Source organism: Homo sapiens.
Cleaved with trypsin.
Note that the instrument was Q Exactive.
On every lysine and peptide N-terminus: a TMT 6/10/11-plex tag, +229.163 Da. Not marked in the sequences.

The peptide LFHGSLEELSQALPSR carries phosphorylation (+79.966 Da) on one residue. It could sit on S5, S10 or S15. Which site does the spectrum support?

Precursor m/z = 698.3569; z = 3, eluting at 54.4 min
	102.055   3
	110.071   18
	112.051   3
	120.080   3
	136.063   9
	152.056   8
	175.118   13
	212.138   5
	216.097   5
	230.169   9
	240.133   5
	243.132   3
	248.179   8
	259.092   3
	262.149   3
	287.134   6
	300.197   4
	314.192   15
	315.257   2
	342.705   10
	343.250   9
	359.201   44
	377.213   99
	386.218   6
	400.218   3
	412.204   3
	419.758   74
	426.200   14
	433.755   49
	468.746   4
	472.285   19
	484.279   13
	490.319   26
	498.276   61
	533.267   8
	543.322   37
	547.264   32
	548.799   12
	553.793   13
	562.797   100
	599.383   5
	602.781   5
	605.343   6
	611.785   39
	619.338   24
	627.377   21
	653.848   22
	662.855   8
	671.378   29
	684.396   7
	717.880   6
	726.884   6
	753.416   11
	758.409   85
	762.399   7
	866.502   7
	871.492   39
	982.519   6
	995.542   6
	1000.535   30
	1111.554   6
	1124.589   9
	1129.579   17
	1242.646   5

The modification is on S5: LFHGS[+79.9663]LEELSQALPSR. With the modification on S5 there is a fit to b8++ at 611.785, y7 at 758.409 and y8 at 871.492; with it on S10 there is not. Putting the modification on S5 matches y3 at 359.201, y7 at 758.409 and y8 at 871.492; putting it on S15 does not.

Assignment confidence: confident, 99%
Explained peaks: 562.797 = b8-H3PO4++ | 377.213 = b5-H3PO4++ | 758.409 = y7 | 498.276 = b7-H3PO4++ | 433.755 = b6-H3PO4++ | 359.201 = y3 | 871.492 = y8 | 611.785 = b8++ | 543.322 = y5 | 547.264 = b7++ | 1000.535 = y9 | 671.378 = y6 | 490.319 = b2 | 619.338 = b9-H3PO4++ | 627.377 = b3 | 472.285 = y4 | 110.071 = immonium H | 1129.579 = y10 | 314.192 = b3++ | 426.200 = b5++ | 175.118 = y1 | 753.416 = b5-H3PO4 | 342.705 = b4++ | 1124.589 = b8-H3PO4 | 343.250 = b1 | 230.169 = tag ion | 662.855 = b10-H3PO4++ | 866.502 = b6-H3PO4 | 762.399 = b12-H3PO4++ | 684.396 = b4 | 726.884 = b11-H3PO4++ | 982.519 = y9-H2O | 287.134 = int SQA | 995.542 = b7-H3PO4 | 599.383 = a3 | 602.781 = b8-H2O++ | 216.097 = int SQ | 102.055 = immonium E | 400.218 = int LSQA | 259.092 = int EE | 120.080 = immonium F | 243.132 = int LE | 262.149 = y2 | 315.257 = a1